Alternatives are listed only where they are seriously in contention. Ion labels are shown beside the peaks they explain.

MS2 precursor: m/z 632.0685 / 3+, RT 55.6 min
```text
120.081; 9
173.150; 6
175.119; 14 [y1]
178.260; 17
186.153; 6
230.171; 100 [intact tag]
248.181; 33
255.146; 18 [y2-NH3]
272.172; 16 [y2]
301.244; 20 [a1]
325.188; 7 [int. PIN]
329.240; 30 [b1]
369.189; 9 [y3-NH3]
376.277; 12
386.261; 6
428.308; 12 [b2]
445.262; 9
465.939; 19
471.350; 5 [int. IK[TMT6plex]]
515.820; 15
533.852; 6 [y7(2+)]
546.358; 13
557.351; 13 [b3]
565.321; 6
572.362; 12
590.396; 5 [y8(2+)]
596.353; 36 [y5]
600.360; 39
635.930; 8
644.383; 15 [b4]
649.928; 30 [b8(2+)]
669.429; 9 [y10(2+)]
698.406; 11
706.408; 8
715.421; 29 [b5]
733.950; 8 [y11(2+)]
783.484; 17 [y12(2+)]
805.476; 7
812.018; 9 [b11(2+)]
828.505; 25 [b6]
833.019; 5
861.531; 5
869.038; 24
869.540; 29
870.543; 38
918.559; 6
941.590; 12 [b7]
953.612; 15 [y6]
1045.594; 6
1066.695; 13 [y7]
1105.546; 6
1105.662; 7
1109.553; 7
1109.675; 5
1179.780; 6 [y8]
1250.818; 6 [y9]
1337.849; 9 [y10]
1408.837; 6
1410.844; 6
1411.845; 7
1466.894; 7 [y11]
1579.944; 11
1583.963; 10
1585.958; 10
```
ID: [TMT6plex]-VVESALIK[TMT6plex]PINPR
Certainty: high
Also possible: nothing close
Molecular formula: C81[13C]8H154N20[15N]2O22 | Calculated monoisotopic mass: 1893.1817 Da | Precursor mass error: +1.0 ppm | Backbone bonds with an ion: 10 of 12 | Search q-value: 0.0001 | Order taken from the database: P9-N11

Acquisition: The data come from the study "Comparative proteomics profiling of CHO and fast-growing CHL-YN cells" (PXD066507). The sample was prepared from Cricetulus griseus. Digested with trypsin. Instrument: Orbitrap Fusion Lumos; fragmentation: HCD.